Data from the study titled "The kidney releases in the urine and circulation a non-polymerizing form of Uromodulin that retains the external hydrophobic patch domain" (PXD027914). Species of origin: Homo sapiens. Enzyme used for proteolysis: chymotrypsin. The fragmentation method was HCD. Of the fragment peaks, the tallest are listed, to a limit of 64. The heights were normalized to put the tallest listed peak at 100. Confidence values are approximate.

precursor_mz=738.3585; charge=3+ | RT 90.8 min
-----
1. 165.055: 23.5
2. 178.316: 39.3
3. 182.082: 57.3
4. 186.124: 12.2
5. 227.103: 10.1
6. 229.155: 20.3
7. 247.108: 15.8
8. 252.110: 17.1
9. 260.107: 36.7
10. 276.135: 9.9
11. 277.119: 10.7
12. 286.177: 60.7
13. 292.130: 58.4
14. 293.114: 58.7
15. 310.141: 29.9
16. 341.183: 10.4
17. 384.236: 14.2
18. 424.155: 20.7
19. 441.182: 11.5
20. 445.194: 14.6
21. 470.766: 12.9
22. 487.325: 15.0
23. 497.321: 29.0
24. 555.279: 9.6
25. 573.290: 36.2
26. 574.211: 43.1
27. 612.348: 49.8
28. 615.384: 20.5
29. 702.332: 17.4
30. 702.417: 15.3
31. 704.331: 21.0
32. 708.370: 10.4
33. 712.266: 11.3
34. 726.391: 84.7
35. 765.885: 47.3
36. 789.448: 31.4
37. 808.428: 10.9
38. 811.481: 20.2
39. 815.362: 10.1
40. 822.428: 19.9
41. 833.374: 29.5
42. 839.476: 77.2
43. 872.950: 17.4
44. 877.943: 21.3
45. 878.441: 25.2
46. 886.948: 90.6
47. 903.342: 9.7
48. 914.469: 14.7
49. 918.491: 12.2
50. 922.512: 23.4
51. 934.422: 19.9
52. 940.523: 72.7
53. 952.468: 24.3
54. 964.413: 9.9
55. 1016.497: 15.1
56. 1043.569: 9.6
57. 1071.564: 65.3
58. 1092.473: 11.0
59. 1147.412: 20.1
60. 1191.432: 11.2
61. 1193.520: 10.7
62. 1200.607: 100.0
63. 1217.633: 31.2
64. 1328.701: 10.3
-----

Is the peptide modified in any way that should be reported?
No, there is none to report.

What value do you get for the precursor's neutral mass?
In daltons, 2212.054, from (m/z − 1.00728) × 3.

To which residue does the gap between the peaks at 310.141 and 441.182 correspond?
Difference 131.041, in line with methionine (M) (residue mass 131.040).

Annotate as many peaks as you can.
182.082  y1 +Y
310.141  y2 +Q
441.182  y3 +M
384.236  b3 +RQV
497.321  b4 +L
612.348  b5 +D
726.391  b6 +N
839.476  b7 +L
940.523  b8 +T
470.766  b8++
1071.564  b9 +M
1200.607  b10 +E
1328.701  b11 +K
708.370  b12++ +S
765.885  b13++ +D
822.428  b14++ +L
886.948  b15++ +E
952.468  b16++ +M
1016.497  b17++ +Q
292.130  y2-H2O
293.114  y2-NH3
424.155  y3-NH3
922.512  b8-H2O
877.943  b15-H2O++
878.441  b15-NH3++
811.481  a7
1043.569  a9
260.107  internal-MQ
445.194  internal-SDLE

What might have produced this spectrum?
RQVLDNLTMEKSDLEMQY [99%]

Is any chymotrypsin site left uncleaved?
The enzyme failed to cut after L4, L7 and L14, giving a count of 3.

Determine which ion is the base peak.
Identity of m/z 1200.607: b10 - the first 10 residues (RQVLDNLTME), charge 1+.

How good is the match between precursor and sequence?
Theoretical m/z = 738.3574, thus error = +1.5 ppm.